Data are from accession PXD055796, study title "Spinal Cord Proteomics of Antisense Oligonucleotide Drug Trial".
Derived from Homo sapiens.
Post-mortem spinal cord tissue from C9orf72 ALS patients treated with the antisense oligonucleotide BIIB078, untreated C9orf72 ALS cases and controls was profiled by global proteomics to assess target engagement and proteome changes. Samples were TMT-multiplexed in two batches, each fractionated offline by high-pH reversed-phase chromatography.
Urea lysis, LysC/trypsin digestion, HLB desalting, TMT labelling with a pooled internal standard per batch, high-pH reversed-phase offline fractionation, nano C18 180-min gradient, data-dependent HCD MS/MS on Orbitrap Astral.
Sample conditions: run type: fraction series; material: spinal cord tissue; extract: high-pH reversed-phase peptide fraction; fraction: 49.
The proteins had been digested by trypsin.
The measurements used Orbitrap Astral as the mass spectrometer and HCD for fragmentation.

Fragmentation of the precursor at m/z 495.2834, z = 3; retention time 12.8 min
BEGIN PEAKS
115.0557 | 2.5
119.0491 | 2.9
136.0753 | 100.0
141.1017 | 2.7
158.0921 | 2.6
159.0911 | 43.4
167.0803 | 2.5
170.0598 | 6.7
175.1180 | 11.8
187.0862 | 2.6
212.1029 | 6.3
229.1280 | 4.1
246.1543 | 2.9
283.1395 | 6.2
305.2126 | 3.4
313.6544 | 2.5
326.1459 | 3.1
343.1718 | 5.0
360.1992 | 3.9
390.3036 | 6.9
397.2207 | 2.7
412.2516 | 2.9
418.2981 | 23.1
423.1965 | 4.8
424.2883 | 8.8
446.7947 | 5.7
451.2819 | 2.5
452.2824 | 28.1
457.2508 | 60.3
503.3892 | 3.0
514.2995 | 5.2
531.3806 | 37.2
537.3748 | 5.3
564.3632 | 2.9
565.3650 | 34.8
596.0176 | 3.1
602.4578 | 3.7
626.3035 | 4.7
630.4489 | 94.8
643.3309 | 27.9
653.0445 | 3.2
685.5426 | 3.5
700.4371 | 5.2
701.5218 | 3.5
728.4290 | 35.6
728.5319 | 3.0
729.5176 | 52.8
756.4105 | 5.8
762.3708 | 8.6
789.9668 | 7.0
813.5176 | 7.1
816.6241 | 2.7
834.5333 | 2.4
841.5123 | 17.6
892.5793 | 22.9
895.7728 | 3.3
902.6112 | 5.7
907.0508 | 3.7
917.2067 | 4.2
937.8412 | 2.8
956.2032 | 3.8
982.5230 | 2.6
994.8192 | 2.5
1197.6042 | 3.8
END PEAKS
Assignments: y1 = 175.1180, y2 = 246.1543, y3 = 360.1992, y4 = 457.2508, y4^2 = 229.1280, y5 = 643.3309, y6 = 756.4105, b1 = 452.2824, b2 = 565.3650, b3 = 728.4290, b4 = 841.5123, y1-NH3 = 158.0921, y3-NH3 = 343.1718, y5-NH3 = 626.3035, y5-NH3^2 = 313.6544, a1 = 424.2883, a2 = 537.3748, a3 = 700.4371, a4 = 813.5176, internal PN = 212.1029, internal PNA = 283.1395, internal IWP = 397.2207, immonium Y = 136.0753, immonium W = 159.0911, tag ion = 305.2126
Assignment: [TMTpro]-FLYIWPNAR (almost certain)
Elemental formula: C67[13C]7H107N15[15N]2O15; Calculated mass: 1482.8308 Da; Explained intensity: 55%; Bonds covered: 8 of 8; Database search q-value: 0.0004; Protein: Methylcrotonoyl-CoA carboxylase beta chain, mitochondrial (MCCC2, Q9HCC0); Protein positions: 461-469; Precursor neutral mass: 1482.828 Da